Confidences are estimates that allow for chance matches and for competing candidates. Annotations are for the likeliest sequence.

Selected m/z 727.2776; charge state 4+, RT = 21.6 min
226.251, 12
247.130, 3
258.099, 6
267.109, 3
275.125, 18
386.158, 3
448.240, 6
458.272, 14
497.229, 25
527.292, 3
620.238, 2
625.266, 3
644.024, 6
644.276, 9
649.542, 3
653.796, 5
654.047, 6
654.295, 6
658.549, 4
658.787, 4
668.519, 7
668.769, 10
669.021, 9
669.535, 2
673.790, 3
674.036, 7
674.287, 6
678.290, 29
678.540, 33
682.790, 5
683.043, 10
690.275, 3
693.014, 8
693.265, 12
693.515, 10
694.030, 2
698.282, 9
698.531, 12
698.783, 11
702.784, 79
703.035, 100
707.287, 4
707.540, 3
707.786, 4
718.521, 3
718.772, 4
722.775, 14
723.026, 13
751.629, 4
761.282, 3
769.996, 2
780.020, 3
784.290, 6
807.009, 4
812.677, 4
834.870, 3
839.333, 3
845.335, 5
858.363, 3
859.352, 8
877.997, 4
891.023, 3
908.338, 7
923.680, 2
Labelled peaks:
703.035	precursor-H3PO4^4+ 13C
702.784	precursor-H3PO4^4+
497.229	y(8)^2+
275.125	b(2)
458.272	y(4)
722.775	precursor-H2O^4+
723.026	precursor-NH3^4+
693.265	y(22)^4+ 13C
693.515	y(22)^4+ 13C2
693.014	y(22)^4+
908.338	b(15)-H3PO4^2+
448.240	y(8)-H3PO4^2+
707.786	y(11)-NH3^2+
877.997	y(21)^3+
707.287	y(11)-H2O^2+
527.292	y(5)-H3PO4
247.130	a(2)
625.266	y(5)
761.282	b(18)^3+
386.158	b(3)-H2O
923.680	y(22)^3+
620.238	b(5)
Suggested sequence: HHESEYGTTHS[Phospho]EDRS[Phospho]PRDS[Phospho]PVSR (very low); alternatively HHESEYGTT[Phospho]HSEDRS[Phospho]PRDS[Phospho]PVSR (very low); alternatively HHESEY[Phospho]GTTHSEDRS[Phospho]PRDS[Phospho]PVSR (very low); alternatively HHESEYGT[Phospho]THSEDRS[Phospho]PRDS[Phospho]PVSR (very low)
Positional isomers that this scan does not fully resolve.
Precursor neutral mass: 2905.081 Da

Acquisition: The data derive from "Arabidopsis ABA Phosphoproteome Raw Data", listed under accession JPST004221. Organism(s): Arabidopsis thaliana. Experimental condition: strain: Col-0; genotype: wild type; material: root; treatment: abscisic acid (ABA); dose: 50 µM; time: 0 min; extract: phosphopeptide enrichment (HAMMOC). The enzyme used for digestion was trypsin. Precursors were fragmented using HCD; instrument: Q Exactive.